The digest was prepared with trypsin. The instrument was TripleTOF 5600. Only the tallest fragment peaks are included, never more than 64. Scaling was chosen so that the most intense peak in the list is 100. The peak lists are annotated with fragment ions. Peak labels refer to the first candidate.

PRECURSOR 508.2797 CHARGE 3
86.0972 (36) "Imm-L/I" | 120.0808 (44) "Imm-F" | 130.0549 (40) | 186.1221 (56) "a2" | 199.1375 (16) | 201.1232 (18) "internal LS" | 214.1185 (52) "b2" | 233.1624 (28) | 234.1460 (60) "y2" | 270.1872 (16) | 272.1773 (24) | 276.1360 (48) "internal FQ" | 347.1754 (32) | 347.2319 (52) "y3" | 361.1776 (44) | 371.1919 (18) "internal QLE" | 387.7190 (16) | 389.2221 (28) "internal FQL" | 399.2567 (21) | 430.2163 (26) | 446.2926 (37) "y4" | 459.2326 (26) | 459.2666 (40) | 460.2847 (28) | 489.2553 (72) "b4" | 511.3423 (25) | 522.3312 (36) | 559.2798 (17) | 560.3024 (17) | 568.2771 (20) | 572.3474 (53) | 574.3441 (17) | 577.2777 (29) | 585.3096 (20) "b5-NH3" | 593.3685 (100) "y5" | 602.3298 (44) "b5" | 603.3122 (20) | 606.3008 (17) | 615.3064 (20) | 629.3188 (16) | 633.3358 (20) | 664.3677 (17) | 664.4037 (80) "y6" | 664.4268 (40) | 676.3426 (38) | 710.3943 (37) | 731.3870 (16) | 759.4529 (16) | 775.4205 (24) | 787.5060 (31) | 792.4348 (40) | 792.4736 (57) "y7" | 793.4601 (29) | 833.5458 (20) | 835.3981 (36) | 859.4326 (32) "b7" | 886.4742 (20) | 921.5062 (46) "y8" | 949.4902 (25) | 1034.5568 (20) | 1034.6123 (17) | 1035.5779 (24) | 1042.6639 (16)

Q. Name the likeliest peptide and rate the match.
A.
#1 NVFQLEQAFVLSK (confidence 99%)

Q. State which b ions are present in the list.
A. b2, b4, b5 and b7.

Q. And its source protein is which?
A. Alpha-N-acetylglucosaminidase (NAGLU, P54802), residues 700 to 712.